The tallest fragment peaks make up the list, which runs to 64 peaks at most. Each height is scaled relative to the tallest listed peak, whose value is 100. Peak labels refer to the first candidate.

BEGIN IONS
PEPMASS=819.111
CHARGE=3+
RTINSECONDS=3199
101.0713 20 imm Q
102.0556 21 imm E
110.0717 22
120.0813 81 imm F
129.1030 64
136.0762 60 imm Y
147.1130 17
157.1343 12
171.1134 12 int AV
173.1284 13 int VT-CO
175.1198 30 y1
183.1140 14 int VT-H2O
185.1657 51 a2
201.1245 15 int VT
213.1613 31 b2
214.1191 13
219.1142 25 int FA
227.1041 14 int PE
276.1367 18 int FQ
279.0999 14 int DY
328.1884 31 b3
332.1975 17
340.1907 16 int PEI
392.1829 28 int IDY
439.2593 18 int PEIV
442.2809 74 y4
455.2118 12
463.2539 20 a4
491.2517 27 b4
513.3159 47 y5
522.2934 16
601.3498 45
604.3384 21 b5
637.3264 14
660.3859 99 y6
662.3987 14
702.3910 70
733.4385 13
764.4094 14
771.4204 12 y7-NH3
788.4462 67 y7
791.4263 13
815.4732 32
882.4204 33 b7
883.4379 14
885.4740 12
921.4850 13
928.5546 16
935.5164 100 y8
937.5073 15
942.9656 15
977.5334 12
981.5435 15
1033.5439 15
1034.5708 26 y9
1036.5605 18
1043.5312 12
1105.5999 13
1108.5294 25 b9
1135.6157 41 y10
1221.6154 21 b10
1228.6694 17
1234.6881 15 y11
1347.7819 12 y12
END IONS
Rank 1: VIDYLYDPEIVTVFQFAPAVR
Conf.: secure, 99%
Mods: none
Calculated monoisotopic mass: 2454.2835 Da
From protein: [Fe] hydrogenase gamma (hydC, Q72B67)
Residues whose order the peaks leave open: V1-I2, Y6-D7, P8-E9, P18-V20

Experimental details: Organisms in this study: Nitratidesulfovibrio vulgaris str. Hildenborough and Methanococcus maripaludis S2. Recorded for this sample: material: whole cells; medium: CCMA medium, anaerobic, 37 °C; time: stationary phase. Protease for the digest: trypsin. Fragment spectra were generated by HCD and measured on Orbitrap Exploris 480.